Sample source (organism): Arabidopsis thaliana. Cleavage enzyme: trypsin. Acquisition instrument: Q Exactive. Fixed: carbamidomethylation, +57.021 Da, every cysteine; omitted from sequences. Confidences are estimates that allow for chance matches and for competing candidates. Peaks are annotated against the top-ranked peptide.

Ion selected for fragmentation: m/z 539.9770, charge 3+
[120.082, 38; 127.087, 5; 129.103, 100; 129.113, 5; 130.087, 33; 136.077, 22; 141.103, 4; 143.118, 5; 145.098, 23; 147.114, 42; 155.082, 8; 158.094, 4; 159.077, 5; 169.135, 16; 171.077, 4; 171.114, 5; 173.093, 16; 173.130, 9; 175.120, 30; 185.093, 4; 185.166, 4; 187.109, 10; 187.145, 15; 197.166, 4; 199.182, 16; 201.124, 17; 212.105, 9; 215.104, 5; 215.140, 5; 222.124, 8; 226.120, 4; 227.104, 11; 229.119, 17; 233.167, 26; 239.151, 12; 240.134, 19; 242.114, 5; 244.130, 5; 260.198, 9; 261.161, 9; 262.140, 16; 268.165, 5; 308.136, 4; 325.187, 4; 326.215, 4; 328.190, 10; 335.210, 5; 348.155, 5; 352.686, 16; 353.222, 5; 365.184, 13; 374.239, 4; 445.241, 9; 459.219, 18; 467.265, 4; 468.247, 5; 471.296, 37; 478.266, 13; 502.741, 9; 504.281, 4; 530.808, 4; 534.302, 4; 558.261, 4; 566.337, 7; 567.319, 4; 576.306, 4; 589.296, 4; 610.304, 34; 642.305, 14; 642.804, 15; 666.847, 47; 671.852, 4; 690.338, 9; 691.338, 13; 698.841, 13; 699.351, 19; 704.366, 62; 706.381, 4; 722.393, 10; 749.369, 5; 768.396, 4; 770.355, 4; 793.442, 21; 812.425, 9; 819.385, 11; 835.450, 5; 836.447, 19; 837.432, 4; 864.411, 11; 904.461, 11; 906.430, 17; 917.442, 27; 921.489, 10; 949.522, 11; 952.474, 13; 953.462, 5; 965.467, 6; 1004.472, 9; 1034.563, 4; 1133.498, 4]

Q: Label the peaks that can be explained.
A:
- y1-H2O, 129.103
- y1, 147.114
- y4, 471.296
- y1-NH3, 130.087
- y7, 793.442
- b2-NH3, 240.134
- b2-H2O, 239.151
- y8-NH3, 904.461
- y6, 722.393
- y8, 921.489
- y2, 260.198
- b5-H2O, 566.337
- b3-NH3, 353.222
- b4-NH3, 468.247
- b4-H2O, 467.265
- y3, 374.239
- y9, 1034.563
- y10^2, 567.319
- parent-NH3^3, 534.302

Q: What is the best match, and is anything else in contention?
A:
- QKLDVLQANHPNLK: high

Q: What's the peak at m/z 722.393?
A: The identity of the m/z 722.393 peak is y6: the last 6 residues (NHPNLK), charge 1+.

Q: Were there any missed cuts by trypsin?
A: 1, C-terminal to K2.

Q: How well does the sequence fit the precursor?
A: With a calculated m/z of 539.9739, the error comes to +5.8 ppm.